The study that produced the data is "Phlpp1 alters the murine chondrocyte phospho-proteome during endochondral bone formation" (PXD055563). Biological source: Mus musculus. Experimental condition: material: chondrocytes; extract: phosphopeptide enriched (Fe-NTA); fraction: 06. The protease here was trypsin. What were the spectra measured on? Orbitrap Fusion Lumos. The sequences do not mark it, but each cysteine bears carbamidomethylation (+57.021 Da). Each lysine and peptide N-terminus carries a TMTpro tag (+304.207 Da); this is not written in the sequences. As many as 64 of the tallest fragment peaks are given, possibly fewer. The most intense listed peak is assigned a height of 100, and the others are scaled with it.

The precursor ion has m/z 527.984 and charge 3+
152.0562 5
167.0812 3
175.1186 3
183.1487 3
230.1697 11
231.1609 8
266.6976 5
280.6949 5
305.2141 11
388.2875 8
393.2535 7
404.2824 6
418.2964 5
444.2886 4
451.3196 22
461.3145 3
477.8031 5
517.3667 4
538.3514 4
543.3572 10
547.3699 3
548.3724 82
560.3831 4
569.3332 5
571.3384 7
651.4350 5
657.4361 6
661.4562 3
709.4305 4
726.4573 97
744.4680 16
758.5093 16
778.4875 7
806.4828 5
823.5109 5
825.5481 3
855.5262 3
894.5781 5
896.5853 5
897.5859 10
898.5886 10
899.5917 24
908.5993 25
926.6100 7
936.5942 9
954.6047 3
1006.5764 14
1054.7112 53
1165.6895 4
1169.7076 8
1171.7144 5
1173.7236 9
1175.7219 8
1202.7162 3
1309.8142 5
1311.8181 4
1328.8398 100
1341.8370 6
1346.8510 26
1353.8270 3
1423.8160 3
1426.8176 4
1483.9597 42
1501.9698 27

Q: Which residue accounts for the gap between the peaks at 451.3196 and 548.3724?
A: The spacing comes out at 97.0528. That corresponds to proline (P), residue mass 97.0528.

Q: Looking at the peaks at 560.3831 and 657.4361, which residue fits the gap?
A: The spacing of 97.0530 matches proline (P), whose residue mass is 97.0528.

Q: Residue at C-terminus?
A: Lysine, written K.

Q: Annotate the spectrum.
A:
m/z 726.46: b4-H3PO4
m/z 548.37: y2
m/z 451.32: y1
m/z 758.51: y4
m/z 305.21: whole tag
m/z 543.36: b2-NH3
m/z 936.59: b6-H3PO4
m/z 231.16: b1^2
m/z 657.44: b3
m/z 280.69: b2^2
m/z 823.51: b5-H3PO4
m/z 560.38: b2
m/z 461.31: b1
m/z 661.46: y3

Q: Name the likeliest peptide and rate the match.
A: RVPS[Phospho]PLPK - 99%

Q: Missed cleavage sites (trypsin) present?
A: 1 (after R1).